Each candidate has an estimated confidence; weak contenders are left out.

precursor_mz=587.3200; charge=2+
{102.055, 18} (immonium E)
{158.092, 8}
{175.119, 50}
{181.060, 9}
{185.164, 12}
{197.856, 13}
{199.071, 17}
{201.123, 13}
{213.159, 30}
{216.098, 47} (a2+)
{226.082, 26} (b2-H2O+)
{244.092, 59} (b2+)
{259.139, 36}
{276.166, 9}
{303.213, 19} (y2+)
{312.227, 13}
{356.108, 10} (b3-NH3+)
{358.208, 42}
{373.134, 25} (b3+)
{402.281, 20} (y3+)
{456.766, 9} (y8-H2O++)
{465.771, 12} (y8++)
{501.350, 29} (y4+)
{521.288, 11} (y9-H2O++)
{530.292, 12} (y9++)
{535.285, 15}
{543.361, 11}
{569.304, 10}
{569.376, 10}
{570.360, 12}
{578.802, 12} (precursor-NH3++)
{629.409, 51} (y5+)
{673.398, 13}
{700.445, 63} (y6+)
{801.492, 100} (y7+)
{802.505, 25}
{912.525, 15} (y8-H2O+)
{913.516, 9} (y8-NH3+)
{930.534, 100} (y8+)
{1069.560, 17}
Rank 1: NEETAQVVRK - 90%
Modified residues: none
Chemical formula: C48H84N16O18
Precursor mass error: +8.9 ppm
Share of listed intensity explained: 64%
Cleavages seen: 8 of 9
Species: Homo sapiens

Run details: Taxonomy: Homo sapiens. Sample conditions: strain: HEK293; material: cells; extract: total proteome; method: SILAC labelling; fraction: 07. Peptides were produced with trypsin as the protease. The technique used to fragment the peptides was HCD.